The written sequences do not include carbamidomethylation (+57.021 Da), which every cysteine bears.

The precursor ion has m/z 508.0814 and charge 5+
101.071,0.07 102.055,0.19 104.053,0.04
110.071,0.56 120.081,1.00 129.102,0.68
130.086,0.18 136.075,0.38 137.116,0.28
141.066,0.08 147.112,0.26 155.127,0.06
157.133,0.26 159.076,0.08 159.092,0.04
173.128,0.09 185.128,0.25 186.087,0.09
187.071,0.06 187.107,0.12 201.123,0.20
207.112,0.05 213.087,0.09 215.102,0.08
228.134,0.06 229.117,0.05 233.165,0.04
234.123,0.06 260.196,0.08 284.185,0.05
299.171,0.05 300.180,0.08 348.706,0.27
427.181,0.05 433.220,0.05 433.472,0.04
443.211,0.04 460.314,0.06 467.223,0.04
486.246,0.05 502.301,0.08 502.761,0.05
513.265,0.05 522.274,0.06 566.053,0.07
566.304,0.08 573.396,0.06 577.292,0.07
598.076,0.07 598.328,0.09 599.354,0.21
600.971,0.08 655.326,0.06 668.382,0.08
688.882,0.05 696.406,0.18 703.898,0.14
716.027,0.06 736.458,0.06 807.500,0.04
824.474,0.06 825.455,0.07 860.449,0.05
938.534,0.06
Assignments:
147.11	y1
260.20	y2
460.31	y4
573.40	y5
736.46	y6
807.50	y7
688.88	y12^2+
467.22	b7^2+
577.29	b14^3+
600.97	b15^3+
655.33	b16^3+
129.10	y1-H2O
130.09	y1-NH3
102.06	Imm-E
110.07	Imm-H
120.08	Imm-F
136.08	Imm-Y
Proposed sequence: FKEREENVKADVFHAYLSLLK
Confidence: 90%
Mods: none; Elemental formula: C117H182N30O33; Precursor mass error: +8.7 ppm; Explained intensity: 47%; Order taken from the database: F1-N7, V8-K9, A10-H14, S18-L19

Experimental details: organism=Homo sapiens. Conditions of this sample: material: prostate tissue (FFPE radical prostatectomy); extract: whole cell protein extract, SAX fractionated; method: Super-SILAC spike-in reference, Q Exactive. Cleaved with trypsin. Note that fragmentation was by HCD.